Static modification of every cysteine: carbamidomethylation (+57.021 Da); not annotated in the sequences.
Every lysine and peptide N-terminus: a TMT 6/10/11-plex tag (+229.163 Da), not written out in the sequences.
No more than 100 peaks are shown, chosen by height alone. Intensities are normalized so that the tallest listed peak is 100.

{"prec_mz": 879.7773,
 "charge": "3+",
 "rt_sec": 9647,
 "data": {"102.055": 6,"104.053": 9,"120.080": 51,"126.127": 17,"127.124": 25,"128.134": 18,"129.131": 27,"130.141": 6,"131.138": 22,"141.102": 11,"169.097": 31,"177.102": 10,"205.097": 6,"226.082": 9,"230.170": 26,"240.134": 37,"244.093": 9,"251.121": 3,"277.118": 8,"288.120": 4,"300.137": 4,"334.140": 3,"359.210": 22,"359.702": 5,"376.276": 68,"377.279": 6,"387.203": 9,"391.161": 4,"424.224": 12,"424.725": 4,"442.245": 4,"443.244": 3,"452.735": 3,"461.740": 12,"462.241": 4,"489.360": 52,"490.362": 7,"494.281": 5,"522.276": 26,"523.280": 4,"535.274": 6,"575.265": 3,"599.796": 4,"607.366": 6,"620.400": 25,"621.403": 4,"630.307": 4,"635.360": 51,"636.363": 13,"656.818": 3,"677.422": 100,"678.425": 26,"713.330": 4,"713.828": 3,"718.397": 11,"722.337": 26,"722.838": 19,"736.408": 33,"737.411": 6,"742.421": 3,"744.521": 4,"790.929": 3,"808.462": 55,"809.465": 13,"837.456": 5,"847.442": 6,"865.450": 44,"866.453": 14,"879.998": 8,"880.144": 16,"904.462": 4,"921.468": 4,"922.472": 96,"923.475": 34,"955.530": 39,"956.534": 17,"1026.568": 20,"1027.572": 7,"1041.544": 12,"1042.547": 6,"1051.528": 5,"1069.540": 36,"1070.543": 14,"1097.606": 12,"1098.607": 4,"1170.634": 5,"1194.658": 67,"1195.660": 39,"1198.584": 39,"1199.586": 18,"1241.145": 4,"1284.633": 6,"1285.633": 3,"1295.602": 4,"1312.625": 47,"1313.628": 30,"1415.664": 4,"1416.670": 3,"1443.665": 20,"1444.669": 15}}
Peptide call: EYITEGFENMPAAFMGMLK (prob. 99%)
PTMs: only the fixed ones | Theoretical neutral mass: 2636.3094 Da | Mass error: +0.2 ppm | Share of listed intensity explained: 90% | Backbone bonds with an ion: 18 of 18 | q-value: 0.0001 | Protein's organism: Felis catus | Neutral mass: 2636.310 Da | Order not fixed by the main ion series: none
Fragment annotation: y4 at 677.422 | b6 at 922.472 | y1 at 376.276 | y9 at 1194.658 | y5 at 808.462 | y2 at 489.360 | immonium F at 120.080 | b3 at 635.360 | b9 at 1312.625 | b5 at 865.450 | y9 isotope at 1195.660 | y6 at 955.530 | b8 at 1198.584 | int. PAA at 240.134 | b7 at 1069.540 | b6 isotope at 923.475 | b4 at 736.408 | int. PA at 169.097 | b9 isotope at 1313.628 | reporter ion at 129.131 | b2 at 522.276 | whole tag at 230.170 | y4 isotope at 678.425 | y3 at 620.400 | reporter ion at 127.124 | reporter ion at 131.138 | b1 at 359.210 | b10 at 1443.665 | y7 at 1026.568 | b8 isotope at 1199.586 | reporter ion at 128.134 | reporter ion at 126.127 | y6 isotope at 956.534 | b10 isotope at 1444.669 | b5 isotope at 866.453 | b7 isotope at 1070.543 | y5 isotope at 809.465 | b3 isotope at 636.363 | y8 at 1097.606 | a7 at 1041.544 | b4-H2O at 718.397 | int. PA-CO at 141.102 | int. GF-CO at 177.102 | int. EN-H2O at 226.082 | immonium M at 104.053 | int. PAAF at 387.203 | int. EN at 244.093 | int. FE at 277.118 | y7 isotope at 1027.572 | y2 isotope at 490.362 | b4 isotope at 737.411 | a7 isotope at 1042.547 | y1 isotope at 377.279 | b5-H2O at 847.442 | a3 at 607.366 | a9 at 1284.633 | immonium E at 102.055 | reporter ion at 130.141 | int. GF at 205.097 | a5 at 837.456 | b7-H2O at 1051.528 | a2 at 494.281 | a10 at 1415.664 | y8 isotope at 1098.607 | int. FEN at 391.161 | b6-H2O at 904.462 | y3 isotope at 621.403 | int. MPA at 300.137 | b2 isotope at 523.280 | int. TEG at 288.120 | b9-NH3 at 1295.602 | a10 isotope at 1416.670 | int. PAAFMG at 575.265 | a9 isotope at 1285.633 | int. EGF at 334.140

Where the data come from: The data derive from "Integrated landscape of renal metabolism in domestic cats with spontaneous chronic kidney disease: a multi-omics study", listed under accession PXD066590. The sample under study is from Felis catus. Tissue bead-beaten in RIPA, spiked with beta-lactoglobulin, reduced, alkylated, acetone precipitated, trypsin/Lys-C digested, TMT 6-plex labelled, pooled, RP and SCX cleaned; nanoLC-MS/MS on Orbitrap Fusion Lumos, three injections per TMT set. Sample conditions: material: kidney medulla. The protease here was trypsin. What were the spectra measured on? Orbitrap Fusion Lumos.